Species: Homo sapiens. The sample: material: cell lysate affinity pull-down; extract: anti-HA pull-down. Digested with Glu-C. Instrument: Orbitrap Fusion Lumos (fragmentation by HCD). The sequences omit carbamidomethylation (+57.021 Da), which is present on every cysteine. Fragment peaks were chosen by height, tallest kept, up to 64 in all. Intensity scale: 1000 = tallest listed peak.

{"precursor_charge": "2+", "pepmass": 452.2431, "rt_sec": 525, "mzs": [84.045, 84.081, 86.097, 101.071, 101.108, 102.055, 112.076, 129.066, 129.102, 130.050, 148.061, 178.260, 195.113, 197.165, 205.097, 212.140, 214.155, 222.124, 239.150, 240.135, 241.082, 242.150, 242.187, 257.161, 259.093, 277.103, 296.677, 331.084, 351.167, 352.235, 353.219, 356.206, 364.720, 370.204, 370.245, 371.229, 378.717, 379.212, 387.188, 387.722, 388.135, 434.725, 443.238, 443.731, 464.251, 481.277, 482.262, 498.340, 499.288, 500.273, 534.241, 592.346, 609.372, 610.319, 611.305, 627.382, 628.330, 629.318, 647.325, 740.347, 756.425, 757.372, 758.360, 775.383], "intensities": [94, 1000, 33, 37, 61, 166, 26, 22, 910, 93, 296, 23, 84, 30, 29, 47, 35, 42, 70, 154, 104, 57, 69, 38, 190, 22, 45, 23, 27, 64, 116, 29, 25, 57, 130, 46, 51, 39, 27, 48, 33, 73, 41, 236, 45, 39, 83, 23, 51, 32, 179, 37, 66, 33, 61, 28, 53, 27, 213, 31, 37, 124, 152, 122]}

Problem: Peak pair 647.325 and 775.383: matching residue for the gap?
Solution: Peak-to-peak difference 128.058; matches glutamine (Q), residue mass 128.059.

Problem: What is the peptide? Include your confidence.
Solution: KQLKEEE, 99%

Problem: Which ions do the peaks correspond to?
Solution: 84.081 (imm K-NH3), 148.061 (y1), 443.731 (p-NH3^2), 647.325 (y5), 259.093 (y2-H2O), 534.241 (y4), 102.055 (imm E), 240.135 (b2-NH3), 758.360 (y6-NH3), 370.245 (b3), 757.372 (y6-H2O), 775.383 (y6), 353.219 (b3-NH3), 84.045 (imm E-H2O), 130.050 (y1-H2O), 239.150 (b2-H2O), 242.187 (internal LK), 609.372 (b5-H2O), 352.235 (b3-H2O), 101.108 (a1), 370.204 (b6-NH3^2), 242.150 (internal QL), 378.717 (b6^2), 499.288 (internal QLKE), 371.229 (internal LKE), 443.238 (p-H2O^2), 257.161 (b2), 756.425 (b6), 101.071 (imm Q), 214.155 (internal QL-CO), 86.097 (imm L/I), 388.135 (y3-H2O), 500.273 (internal LKEE), 627.382 (b5), 387.188 (internal KEE), 629.318 (y5-H2O), 498.340 (b4), 277.103 (y2)

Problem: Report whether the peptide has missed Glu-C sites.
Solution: Missed cleavage count: 2; located after E5 and E6.

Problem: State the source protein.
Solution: Probable ATP-dependent RNA helicase DDX41 (DDX41, Q9UJV9), residues 108 to 114.

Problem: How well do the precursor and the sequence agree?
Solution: Referenced to the computed m/z of 452.2427, the error is +0.8 ppm.

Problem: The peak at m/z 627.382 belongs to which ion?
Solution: You are looking at b5 at m/z 627.382, which corresponds to the first 5 residues (KQLKE), charge 1+.